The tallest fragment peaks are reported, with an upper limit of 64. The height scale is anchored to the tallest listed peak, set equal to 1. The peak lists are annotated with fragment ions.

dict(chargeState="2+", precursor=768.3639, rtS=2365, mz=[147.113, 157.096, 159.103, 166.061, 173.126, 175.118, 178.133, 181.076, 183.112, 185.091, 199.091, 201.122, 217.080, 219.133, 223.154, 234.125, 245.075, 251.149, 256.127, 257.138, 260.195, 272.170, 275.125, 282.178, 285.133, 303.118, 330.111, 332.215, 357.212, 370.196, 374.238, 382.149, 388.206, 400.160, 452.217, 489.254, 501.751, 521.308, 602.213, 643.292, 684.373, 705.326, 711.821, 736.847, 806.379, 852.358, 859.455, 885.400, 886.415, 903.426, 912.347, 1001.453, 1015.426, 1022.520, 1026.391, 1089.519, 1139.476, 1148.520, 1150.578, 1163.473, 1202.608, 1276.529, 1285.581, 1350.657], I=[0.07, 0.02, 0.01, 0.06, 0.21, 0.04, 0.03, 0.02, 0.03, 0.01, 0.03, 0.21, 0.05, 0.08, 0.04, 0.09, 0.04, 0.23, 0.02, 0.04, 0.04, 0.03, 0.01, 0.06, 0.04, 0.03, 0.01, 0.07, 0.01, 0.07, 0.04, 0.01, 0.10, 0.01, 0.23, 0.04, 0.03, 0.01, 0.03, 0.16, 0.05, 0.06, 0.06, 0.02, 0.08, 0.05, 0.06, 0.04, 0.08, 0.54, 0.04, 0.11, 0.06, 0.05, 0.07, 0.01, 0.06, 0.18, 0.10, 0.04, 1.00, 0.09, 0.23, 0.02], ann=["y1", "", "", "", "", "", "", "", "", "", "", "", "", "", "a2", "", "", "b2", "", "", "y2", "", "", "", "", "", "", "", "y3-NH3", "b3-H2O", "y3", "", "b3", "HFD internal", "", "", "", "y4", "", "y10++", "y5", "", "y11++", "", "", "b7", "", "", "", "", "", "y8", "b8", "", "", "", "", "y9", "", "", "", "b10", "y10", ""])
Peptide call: LHHFDSDYFNIK, 0.99
Modifications: none
Molecular formula: C72H98N18O20
Backbone bonds with an ion: 9 of 11
Residues the ladder does not order: D5-D7

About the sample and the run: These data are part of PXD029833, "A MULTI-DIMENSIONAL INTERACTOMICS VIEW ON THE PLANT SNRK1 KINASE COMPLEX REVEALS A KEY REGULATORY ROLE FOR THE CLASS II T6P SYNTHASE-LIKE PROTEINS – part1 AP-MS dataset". The sample originates from Arabidopsis thaliana. Protein cleavage by trypsin.